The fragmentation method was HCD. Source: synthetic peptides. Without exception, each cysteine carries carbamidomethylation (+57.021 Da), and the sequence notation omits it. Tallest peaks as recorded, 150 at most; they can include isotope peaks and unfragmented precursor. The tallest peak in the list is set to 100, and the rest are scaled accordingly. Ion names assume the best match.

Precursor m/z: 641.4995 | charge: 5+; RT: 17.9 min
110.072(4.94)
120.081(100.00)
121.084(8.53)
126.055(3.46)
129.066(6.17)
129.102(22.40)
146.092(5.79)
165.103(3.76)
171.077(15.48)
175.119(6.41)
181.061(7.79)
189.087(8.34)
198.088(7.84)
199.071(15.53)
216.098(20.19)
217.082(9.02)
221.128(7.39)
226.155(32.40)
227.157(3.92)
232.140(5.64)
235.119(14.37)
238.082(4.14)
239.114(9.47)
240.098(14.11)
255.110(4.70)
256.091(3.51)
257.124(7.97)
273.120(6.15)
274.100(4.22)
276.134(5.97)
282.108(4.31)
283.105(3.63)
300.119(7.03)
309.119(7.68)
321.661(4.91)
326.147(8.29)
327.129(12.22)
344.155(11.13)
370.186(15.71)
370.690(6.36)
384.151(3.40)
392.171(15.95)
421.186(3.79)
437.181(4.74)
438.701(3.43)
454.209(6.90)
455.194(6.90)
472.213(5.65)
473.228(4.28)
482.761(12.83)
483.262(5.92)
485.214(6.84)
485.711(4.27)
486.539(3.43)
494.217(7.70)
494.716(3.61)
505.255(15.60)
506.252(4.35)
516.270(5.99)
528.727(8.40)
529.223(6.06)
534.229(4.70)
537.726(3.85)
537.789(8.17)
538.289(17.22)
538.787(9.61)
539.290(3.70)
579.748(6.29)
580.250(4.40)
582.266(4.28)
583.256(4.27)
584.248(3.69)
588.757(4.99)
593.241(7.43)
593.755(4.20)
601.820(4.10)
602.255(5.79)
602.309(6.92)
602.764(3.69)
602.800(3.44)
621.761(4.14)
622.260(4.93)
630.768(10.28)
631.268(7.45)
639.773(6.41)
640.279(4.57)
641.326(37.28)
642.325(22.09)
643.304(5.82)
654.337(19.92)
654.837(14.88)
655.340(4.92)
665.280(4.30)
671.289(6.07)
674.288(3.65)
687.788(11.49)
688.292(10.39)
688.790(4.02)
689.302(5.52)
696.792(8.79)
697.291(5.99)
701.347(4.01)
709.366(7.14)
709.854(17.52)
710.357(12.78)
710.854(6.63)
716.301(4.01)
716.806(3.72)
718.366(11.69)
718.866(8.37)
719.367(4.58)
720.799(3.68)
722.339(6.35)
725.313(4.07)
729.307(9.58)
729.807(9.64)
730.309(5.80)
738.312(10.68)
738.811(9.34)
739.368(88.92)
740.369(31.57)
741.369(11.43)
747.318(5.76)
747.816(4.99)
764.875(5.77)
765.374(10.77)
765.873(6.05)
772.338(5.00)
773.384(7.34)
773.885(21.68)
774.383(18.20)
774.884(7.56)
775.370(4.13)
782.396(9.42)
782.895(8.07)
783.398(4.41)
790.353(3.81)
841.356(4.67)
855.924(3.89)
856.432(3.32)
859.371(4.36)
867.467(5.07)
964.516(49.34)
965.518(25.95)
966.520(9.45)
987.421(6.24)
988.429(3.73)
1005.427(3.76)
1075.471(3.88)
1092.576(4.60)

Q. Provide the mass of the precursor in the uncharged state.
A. From (m/z − 1.00728) × 5 we get 3202.461 Da.

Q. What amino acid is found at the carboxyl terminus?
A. Arginine [R].

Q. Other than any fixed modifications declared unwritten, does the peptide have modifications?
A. No reportable modification.

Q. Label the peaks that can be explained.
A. H immonium (110.072); F immonium (120.081); F immonium isotope (121.084); y(1) (175.119); a(2) (189.087); internal-SQ-H2O (198.088); b(2)-H2O (199.071); internal-SQ (216.098); b(2) (217.082); internal-PK (226.155); internal-PK isotope (227.157); y(2) (232.140); internal-PH (235.119); internal-HT (239.114); internal-GNT-H2O (255.110); internal-QQ (257.124); internal-GNT (273.120); internal-FQ (276.134); b(3)-H2O (300.119); y(5)^2 (321.661); internal-HTS (326.147); internal-QQS (344.155); y(6)^2 (370.186); y(6)^2 isotope (370.690); y(3) (392.171); internal-QQSQ (472.213); internal-TPHH (473.228); y(8)^2 (482.761); y(8)^2 isotope (483.262); b(9)-H2O^2 (494.217); b(9)-H2O^2 isotope (494.716); y(4) (505.255); b(5)-H2O (534.229); b(11)-H2O^2 (602.255); y(10)-NH3^2 (602.309); b(12)-H2O^2 (630.768); b(12)-H2O^2 isotope (631.268); b(12)^2 (639.773); b(12)^2 isotope (640.279); y(11)^2 (654.337); y(11)^2 isotope (654.837); y(11)^2 2nd isotope (655.340); b(6)-H2O (671.289); b(13)-H2O^2 (687.788); b(13)-H2O^2 isotope (688.292); b(13)-H2O^2 2nd isotope (688.790); b(13)^2 (696.792); b(13)^2 isotope (697.291); y(12)-H2O^2 (709.366); y(12)-NH3^2 (709.854); y(12)-NH3^2 isotope (710.357); y(12)-NH3^2 2nd isotope (710.854); y(12)^2 (718.366); y(12)^2 isotope (718.866); y(12)^2 2nd isotope (719.367); y(6)-NH3 (722.339); b(14)-H2O^2 (738.312); b(14)-H2O^2 isotope (738.811); y(6) (739.368); y(6) isotope (740.369); y(6) 2nd isotope (741.369); b(14)^2 (747.318); b(14)^2 isotope (747.816); b(7)-H2O (772.338); y(13)-H2O^2 (773.384); y(13)-NH3^2 (773.885); y(13)-NH3^2 isotope (774.383); y(13)-NH3^2 2nd isotope (774.884); y(13)^2 (782.396); y(13)^2 isotope (782.895); y(13)^2 2nd isotope (783.398); b(7) (790.353); y(14)^2 (855.924); y(14)^2 isotope (856.432); b(8)-H2O (859.371); y(7) (867.467); y(8) (964.516); y(8) isotope (965.518); y(8) 2nd isotope (966.520); b(9)-H2O (987.421); b(9)-H2O isotope (988.429); y(9) (1092.576)

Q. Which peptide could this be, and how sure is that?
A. ESTPHHTSQSEGNTFQQSQQPKPHLCGR (confident, 99%)

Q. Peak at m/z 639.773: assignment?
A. The ion b(12)^2 gives the peak at m/z 639.773; it corresponds to the first 12 residues (ESTPHHTSQSEG), charge 2+.

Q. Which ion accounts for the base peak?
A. The signal at m/z 120.081 is annotated F immonium: the immonium ion of phenylalanine.

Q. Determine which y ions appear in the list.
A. y1, y2, y3, y4, y5, y6, y7, y8, y9, y11, y12, y13 and y14.